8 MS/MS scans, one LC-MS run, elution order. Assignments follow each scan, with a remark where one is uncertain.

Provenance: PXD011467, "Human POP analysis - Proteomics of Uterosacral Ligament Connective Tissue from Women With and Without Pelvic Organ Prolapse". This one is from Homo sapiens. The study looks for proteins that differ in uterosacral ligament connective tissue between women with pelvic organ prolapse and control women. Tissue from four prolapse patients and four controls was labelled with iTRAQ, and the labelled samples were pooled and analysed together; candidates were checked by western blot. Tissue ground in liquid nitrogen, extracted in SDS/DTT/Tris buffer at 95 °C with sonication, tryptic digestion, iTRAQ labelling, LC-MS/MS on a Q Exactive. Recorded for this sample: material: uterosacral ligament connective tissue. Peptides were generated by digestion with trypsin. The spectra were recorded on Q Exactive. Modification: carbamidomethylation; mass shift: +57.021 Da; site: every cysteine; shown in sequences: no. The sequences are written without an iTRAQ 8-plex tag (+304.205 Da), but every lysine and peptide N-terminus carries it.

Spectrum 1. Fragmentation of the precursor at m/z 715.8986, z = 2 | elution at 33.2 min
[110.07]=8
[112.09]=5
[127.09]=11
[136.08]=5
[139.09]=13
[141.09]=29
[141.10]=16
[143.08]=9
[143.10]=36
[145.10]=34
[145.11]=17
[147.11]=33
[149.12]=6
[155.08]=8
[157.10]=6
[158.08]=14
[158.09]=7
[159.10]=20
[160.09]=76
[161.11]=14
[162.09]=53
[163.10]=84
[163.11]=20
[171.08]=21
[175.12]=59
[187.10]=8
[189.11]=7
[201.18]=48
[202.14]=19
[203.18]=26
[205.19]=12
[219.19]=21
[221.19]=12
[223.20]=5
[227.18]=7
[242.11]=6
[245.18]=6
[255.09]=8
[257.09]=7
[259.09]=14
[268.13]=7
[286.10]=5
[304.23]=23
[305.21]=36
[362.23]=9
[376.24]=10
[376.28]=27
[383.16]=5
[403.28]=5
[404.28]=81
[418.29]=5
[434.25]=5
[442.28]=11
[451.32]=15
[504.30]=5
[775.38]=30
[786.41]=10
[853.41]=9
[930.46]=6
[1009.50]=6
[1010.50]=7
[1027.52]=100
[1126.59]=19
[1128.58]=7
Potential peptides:
#1 VPGSPTNLAN(deam)R 60%
Labelled peaks: y1 +R at 175.12; y7 at 786.41; y9 +GS at 930.46; y10 +P at 1027.52; b1 +V at 404.28; y1-17 at 158.09; y10-18 at 1009.50; y10-17 at 1010.50; a1 at 376.28; int PGS at 242.11; imm. R-17 at 112.09

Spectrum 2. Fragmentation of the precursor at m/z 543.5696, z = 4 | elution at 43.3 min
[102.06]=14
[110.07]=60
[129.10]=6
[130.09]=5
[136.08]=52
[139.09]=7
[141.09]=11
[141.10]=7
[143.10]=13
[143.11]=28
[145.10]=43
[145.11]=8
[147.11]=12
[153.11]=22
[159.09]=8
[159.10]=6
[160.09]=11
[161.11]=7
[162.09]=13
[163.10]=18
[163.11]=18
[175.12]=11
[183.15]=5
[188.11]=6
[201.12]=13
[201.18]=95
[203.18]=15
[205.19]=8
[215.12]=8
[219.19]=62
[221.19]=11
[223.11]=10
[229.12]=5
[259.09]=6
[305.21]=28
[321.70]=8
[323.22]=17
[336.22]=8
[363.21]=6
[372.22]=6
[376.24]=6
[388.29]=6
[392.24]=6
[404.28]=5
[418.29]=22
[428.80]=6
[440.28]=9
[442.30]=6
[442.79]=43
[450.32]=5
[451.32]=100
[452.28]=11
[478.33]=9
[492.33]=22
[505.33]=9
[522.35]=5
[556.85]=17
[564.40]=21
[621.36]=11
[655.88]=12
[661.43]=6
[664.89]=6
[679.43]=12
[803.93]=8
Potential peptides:
#1 FKVEESYDLK as its M+1 isotope 99%
Molecular formula: C79[13C]21H160N21[15N]3O28
Explained intensity: 34%
Labelled peaks: y1 +K at 451.32; y2 +L at 564.40; y3 +D at 679.43; b1 +F at 452.28; b2^2 +K at 442.79; b3^2 +V at 492.33; b4^2 +E at 556.85; b5^2 +E at 621.36; b6^2 +S at 664.89; b8^2 +YD at 803.93; b6-18^2 at 655.88; imm. E at 102.06; imm. Y at 136.08; intact tag at 305.21

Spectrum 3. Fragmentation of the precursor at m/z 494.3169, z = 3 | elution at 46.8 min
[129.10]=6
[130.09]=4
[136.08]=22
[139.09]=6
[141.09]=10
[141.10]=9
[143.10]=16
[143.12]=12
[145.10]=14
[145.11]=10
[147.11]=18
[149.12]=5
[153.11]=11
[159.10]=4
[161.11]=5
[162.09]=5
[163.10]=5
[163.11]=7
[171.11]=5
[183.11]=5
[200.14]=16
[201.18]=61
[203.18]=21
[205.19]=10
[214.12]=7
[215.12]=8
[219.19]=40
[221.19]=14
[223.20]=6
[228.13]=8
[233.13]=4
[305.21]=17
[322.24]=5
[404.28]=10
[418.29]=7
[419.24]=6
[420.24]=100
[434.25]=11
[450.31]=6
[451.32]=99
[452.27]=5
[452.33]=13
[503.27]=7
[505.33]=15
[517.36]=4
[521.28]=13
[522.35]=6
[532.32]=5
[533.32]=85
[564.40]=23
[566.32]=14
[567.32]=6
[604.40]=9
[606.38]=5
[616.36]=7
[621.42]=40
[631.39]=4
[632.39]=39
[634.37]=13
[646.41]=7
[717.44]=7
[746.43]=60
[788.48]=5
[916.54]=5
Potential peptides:
#1 DLVNIGLK as its M+1 isotope 99%
Molecular formula: C53[13C]14H118N16[15N]2O18
Explained intensity: 52%
Labelled peaks: y1 +K at 451.32; y2 +L at 564.40; y3 +G at 621.42; b1 +D at 420.24; b2 +L at 533.32; b3 +V at 632.39; b4 +N at 746.43; b6 +IG at 916.54; a2 at 505.33; a3 at 604.40; int IG-28 at 143.12; int IG at 171.11; int NI-28 at 200.14; int VN at 214.12; int NI at 228.13; intact tag at 305.21

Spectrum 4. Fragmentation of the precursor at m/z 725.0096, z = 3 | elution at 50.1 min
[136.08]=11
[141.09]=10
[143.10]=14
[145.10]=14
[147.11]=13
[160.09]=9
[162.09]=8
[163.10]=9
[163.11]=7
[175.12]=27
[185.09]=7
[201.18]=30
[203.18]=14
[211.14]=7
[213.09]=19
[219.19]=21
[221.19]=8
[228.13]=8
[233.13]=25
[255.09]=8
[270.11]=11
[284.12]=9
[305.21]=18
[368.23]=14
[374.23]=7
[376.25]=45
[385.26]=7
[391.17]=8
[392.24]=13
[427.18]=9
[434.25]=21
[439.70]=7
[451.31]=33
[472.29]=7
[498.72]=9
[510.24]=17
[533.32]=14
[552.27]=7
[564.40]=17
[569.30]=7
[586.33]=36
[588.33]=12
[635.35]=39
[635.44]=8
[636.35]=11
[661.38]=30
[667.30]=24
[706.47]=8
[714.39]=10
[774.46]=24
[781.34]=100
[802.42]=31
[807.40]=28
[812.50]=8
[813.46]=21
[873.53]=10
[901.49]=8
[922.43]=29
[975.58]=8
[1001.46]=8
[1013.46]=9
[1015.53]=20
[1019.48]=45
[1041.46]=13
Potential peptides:
#1 SCDNPYIPN(deam)GDYSPLR 90%
Molecular formula: C87[13C]7H141N24[15N]O32S
Explained intensity: 38%
Labelled peaks: y1 +R at 175.12; y3 +PL at 385.26; y4 +S at 472.29; y5 +Y at 635.35; y7 +GD at 807.40; y8 +N(deam) at 922.43; y9 +P at 1019.48; y9^2 at 510.24; b1 +S at 392.24; b2 +C at 552.27; b3 +D at 667.30; b4 +N at 781.34; b6 +PY at 1041.46; y3-17 at 368.23; y4-17^2 at 228.13; y9-18 at 1001.46; a6 at 1013.46; int PN(deam)G at 270.11; imm. Y at 136.08

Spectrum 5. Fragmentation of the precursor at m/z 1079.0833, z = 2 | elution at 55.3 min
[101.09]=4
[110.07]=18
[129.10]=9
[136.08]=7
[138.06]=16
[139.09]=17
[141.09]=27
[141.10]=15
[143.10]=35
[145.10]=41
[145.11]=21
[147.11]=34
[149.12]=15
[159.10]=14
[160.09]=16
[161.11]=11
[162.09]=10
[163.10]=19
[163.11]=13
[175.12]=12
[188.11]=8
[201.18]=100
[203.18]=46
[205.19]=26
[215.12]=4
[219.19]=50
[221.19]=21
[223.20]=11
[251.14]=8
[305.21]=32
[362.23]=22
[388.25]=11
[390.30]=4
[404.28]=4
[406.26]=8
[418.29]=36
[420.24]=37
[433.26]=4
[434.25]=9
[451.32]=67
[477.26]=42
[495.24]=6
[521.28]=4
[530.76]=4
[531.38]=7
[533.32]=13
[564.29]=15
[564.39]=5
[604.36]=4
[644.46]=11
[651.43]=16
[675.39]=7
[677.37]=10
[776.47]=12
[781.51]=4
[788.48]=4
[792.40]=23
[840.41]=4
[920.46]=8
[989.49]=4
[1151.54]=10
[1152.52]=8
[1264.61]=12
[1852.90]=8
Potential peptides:
#1 GDSIDQCALIQ(deam)SIK 85%
#2 GDSIDQCALIQSIK as its M+1 isotope 10%
Molecular formula: C78[13C]14H157N23[15N]2O31S
Explained intensity: 23%
Labelled peaks, assuming the first: y1 +K at 451.32; y3 +SI at 651.43; b1 +G at 362.23; b2 +D at 477.26; b3 +S at 564.29; b4 +I at 677.37; b5 +D at 792.40; b6 +Q at 920.46; b8 +CA at 1151.54; b9 +L at 1264.61; intact tag at 305.21

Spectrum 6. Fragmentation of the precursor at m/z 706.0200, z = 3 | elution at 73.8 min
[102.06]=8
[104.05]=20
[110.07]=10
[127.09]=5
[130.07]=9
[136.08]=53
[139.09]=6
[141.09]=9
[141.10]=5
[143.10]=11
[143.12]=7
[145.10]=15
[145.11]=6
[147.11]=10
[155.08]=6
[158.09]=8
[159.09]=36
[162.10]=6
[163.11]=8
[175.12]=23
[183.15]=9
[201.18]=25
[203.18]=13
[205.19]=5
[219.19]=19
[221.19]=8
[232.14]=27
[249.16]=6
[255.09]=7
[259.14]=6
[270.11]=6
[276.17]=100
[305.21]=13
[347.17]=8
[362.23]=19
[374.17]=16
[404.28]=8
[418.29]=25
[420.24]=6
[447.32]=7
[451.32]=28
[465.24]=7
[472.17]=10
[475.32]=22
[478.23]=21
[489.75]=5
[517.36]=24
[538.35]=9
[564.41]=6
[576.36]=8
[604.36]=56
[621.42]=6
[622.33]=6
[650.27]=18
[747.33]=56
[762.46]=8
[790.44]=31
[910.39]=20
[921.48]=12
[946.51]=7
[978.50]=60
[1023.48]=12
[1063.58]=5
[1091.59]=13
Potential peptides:
#1 GLEWMGIIYPGDSDTR as its M+2 isotope 99%
Molecular formula: C87[13C]7H144N23[15N]O29S
Explained intensity: 63%
Labelled peaks: y1 +R at 175.12; y2 +T at 276.17; y4 +SD at 478.23; y6 +GD at 650.27; y7 +P at 747.33; y7^2 at 374.17; y8 +Y at 910.39; y9 +I at 1023.48; b1 +G at 362.23; b2 +L at 475.32; b3 +E at 604.36; b4 +W at 790.44; b5 +M at 921.48; b6 +G at 978.50; b7 +I at 1091.59; y1-17 at 158.09; y2-17 at 259.14; a2 at 447.32; a3 at 576.36; a7 at 1063.58; int PG-28 at 127.09; int PG at 155.08; int PGD at 270.11; int PGDSD at 472.17; imm. E at 102.06; imm. M at 104.05; imm. Y at 136.08; imm. W at 159.09

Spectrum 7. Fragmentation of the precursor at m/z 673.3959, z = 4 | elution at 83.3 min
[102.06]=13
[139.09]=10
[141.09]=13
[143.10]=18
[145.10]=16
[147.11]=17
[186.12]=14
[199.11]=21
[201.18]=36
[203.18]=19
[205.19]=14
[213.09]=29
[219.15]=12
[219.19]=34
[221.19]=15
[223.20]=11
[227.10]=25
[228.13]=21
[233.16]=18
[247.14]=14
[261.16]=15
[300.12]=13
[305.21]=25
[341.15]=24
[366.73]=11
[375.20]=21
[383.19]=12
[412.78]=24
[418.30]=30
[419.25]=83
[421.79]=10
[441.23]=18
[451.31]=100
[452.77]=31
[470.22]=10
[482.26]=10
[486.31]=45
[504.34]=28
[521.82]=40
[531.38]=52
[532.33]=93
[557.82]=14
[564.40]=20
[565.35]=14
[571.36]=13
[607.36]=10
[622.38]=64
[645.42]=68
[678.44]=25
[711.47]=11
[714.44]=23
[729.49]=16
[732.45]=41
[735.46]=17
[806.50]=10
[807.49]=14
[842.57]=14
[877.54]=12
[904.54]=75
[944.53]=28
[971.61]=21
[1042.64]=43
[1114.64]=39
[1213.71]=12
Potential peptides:
#1 NLISPDLGVVFLNVPENLK as its M+1 isotope 75%
#2 NLISPDLGVVFLN(deam)VPENLK 20%
Labelled peaks, assuming the first: y1 +K at 451.31; y2 +L at 564.40; y3 +N at 678.44; y4 +E at 807.49; y5 +P at 904.54; y5^2 at 452.77; b1 +N at 419.25; b2 +L at 532.33; b3 +I at 645.42; b4 +S at 732.45; b6 +PD at 944.53; b8 +LG at 1114.64; b9 +V at 1213.71; y8-17^2 at 607.36; b4-18 at 714.44; a2 at 504.34; int PE-28 at 199.11; int PD at 213.09; int VF-28 at 219.15; int PE at 227.10; int LN at 228.13; int FL-28 at 233.16; int VF at 247.14; int FL at 261.16; int SPD at 300.12; int PEN at 341.15; int FLN at 375.20; int PDLG at 383.19; int PDLGV at 482.26; imm. E at 102.06; intact tag at 305.21

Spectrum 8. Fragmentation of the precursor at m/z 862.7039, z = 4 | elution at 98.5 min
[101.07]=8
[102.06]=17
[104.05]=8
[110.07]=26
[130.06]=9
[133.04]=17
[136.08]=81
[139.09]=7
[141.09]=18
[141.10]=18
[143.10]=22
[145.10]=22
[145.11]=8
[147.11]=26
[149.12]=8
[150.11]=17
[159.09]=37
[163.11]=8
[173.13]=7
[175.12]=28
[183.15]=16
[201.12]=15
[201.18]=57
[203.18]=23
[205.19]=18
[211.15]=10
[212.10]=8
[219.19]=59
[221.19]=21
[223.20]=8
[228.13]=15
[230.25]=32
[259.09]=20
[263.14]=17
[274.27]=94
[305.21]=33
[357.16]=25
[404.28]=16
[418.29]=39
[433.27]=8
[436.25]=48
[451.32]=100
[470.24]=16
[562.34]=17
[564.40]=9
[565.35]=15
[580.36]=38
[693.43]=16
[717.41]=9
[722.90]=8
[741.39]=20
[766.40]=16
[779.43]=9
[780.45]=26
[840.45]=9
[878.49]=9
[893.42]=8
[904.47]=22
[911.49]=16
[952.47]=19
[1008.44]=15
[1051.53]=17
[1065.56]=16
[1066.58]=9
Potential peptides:
#1 QEFGWLIPMQLMSYPLSEGQLDQK as its M+1 isotope 30%
#2 QEFGWLIPMQLMSYPLSEGQLDQ(deam)K 25%
Labelled peaks, assuming the first: y1 +K at 451.32; b1 +Q at 433.27; b4 +EFG at 766.40; b5 +W at 952.47; b6 +L at 1065.56; y2-17 at 562.34; int PMQ at 357.16; int IPMQ at 470.24; imm. Q at 101.07; imm. E at 102.06; imm. M at 104.05; imm. Y at 136.08; imm. W at 159.09; intact tag at 305.21